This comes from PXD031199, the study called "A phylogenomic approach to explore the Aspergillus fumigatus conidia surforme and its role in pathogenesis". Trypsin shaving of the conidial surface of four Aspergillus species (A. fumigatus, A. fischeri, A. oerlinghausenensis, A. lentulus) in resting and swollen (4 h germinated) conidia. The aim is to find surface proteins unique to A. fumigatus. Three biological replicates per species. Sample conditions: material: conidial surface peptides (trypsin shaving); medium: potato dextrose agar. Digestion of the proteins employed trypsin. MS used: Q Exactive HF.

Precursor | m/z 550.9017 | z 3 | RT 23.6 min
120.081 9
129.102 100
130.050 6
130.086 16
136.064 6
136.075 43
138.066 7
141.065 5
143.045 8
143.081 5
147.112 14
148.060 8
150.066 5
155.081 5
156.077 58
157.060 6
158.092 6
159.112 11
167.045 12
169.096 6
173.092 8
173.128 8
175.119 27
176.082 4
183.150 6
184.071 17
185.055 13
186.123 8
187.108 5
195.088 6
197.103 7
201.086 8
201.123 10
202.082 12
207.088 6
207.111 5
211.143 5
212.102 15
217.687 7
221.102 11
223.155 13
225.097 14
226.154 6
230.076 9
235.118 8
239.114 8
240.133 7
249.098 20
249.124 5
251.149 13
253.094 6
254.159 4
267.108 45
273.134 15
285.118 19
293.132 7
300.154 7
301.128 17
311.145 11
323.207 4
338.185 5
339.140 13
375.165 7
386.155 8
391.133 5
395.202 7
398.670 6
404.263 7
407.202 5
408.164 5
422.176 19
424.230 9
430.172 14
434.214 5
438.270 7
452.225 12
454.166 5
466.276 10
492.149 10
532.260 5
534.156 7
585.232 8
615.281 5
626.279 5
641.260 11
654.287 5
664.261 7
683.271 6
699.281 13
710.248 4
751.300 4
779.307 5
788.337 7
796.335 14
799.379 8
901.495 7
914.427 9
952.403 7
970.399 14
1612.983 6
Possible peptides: {"NDGGSHISSPNYHEH": 0.99}
Elemental formula: C68H95N23O26
Calculated monoisotopic mass: 1649.6819 Da
Precursor mass error: +0.9 ppm
Share of listed intensity explained: 31%
From protein: Cell surface glycoprotein 1 (IFM60648_09231, A0ABQ1AZG0)
Position in protein: 480-494
Cleavage: one end was not made by the enzyme
Residues the ladder does not order: N1-D2, S5-I7
Peak labels: 136.075 = imm Y, 138.066 = y1-18, 156.077 = y1, 202.082 = a2, 230.076 = b2, 267.108 = y2-18, 285.118 = y2, 339.140 = int(GGSH), 375.165 = int(PNY), 395.202 = int(GSHI), 398.670 = y6^2+, 422.176 = y3, 430.172 = int(YHE), 585.232 = y4, 654.287 = y11^2+, 664.261 = b7-17, 699.281 = y5, 751.300 = b8-17, 779.307 = y6-17, 796.335 = y6, 952.403 = b10, 970.399 = y8